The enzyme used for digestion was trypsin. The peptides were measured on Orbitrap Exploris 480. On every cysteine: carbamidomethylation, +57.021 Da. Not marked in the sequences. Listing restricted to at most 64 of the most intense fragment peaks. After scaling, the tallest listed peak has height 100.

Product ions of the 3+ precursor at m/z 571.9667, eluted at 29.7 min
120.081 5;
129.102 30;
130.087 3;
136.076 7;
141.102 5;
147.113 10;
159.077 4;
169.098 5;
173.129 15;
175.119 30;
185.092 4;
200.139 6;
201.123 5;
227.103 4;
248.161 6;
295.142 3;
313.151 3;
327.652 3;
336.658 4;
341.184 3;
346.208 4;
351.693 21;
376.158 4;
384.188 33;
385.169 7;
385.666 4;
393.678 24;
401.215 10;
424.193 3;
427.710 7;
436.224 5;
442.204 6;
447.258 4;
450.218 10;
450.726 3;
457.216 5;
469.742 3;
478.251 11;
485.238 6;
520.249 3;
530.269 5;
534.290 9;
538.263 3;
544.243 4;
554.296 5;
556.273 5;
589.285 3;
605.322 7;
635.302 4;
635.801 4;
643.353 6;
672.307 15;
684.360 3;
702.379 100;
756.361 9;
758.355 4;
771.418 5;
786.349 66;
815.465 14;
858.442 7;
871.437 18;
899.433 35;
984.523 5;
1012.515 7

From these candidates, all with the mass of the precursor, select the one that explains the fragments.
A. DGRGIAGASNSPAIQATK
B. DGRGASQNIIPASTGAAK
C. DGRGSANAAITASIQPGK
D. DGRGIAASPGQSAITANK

Answer: B

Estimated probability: 99%
Fragment annotation: 147.113 is y(1) | 346.208 is y(4) | 447.258 is y(5) | 534.290 is y(6) | 605.322 is y(7) | 702.379 is y(8) | 351.693 is y(8)²⁺ | 815.465 is y(9) | 771.418 is y(16)²⁺ | 457.216 is b(5) | 544.243 is b(6) | 672.307 is b(7) | 336.658 is b(7)²⁺ | 786.349 is b(8) | 393.678 is b(8)²⁺ | 899.433 is b(9) | 450.218 is b(9)²⁺ | 1012.515 is b(10) | 129.102 is y(1)-H2O | 130.087 is y(1)-NH3 | 200.139 is y(2)-H2O | 201.123 is y(2)-NH3 | 684.360 is y(8)-H2O | 327.652 is b(7)-H2O²⁺ | 385.169 is b(8)-NH3²⁺ | 758.355 is a(8) | 871.437 is a(9) | 984.523 is a(10) | 141.102 is internal PA-CO | 159.077 is internal AS | 169.098 is internal PA | 485.238 is internal PASTGA